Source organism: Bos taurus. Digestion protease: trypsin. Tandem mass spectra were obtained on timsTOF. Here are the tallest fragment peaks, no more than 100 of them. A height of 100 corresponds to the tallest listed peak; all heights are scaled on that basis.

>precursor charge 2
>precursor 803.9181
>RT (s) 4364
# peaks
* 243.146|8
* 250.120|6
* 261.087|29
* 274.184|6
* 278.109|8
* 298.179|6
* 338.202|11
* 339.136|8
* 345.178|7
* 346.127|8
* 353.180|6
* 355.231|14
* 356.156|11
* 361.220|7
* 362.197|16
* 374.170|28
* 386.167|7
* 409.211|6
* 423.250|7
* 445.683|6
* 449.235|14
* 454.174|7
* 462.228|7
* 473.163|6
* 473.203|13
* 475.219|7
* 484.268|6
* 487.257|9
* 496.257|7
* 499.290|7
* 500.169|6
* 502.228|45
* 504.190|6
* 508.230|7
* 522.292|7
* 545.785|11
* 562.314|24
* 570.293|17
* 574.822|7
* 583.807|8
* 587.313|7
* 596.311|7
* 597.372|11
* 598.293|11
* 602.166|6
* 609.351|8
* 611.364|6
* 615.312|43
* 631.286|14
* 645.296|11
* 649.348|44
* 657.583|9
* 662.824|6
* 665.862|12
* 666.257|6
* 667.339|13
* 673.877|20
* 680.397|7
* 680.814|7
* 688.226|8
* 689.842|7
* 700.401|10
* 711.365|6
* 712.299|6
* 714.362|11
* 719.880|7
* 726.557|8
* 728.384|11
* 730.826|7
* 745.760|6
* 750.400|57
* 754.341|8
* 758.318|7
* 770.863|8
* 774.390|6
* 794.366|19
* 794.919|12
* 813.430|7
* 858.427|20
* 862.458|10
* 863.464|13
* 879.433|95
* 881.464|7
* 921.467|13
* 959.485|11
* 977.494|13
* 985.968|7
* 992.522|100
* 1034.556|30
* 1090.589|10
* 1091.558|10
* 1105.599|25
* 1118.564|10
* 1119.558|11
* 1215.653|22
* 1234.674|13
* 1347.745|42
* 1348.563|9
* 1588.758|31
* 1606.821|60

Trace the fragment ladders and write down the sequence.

The neutral mass is 1605.822 Da for the 2+ precursor at m/z 803.9181.

y series | from C-terminus | start H2O + H+ (19.018):
y(n) 362.197: +343.179 = a stretch of undetermined residues
y(n) 449.235: +87.038 = S
y(n) 562.314: +113.079 = L/I
y(n) 649.348: +87.034 = S
y(n) 750.400: +101.052 = T
y(n) 879.433: +129.033 = E
y(n) 992.522: +113.089 = L/I
y(n) 1105.599: +113.077 = L/I
What is left from the last y ion to MH+: 501.23 = a stretch of undetermined residues

b ladder, starting at 1.007 for a proton, read from the N-terminus:
b2 261.087: +260.080 = a gap that may be E + M (this step gives no order)
b3 374.170: +113.083 = L/I
b4 502.228: +128.058 = Q
b5 615.312: +113.084 = L/I

Result: [260.080]LQLLETSLS[343.179], incomplete where a mass is shown. Read L as L or I.

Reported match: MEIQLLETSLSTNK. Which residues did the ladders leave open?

ME weighs 260.083, for the gap of 260.080.
TNK weighs 343.186, for the gap of 343.179.
Total: 1605.828 Da calculated, 1605.822 Da from the precursor.

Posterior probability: 99%
Ion assignments:
m/z 362.197: y3
m/z 449.235: y4
m/z 562.314: y5
m/z 649.348: y6
m/z 750.400: y7
m/z 879.433: y8
m/z 992.522: y9
m/z 1105.599: y10
m/z 673.877: y12^2
m/z 261.087: b2
m/z 374.170: b3
m/z 502.228: b4
m/z 615.312: b5
m/z 345.178: y3-NH3
m/z 1215.653: y11-H2O
m/z 356.156: b3-H2O
m/z 711.365: b6-NH3
m/z 587.313: a5
m/z 1606.821: precursor
m/z 355.231: internal IQL
m/z 484.268: internal EIQL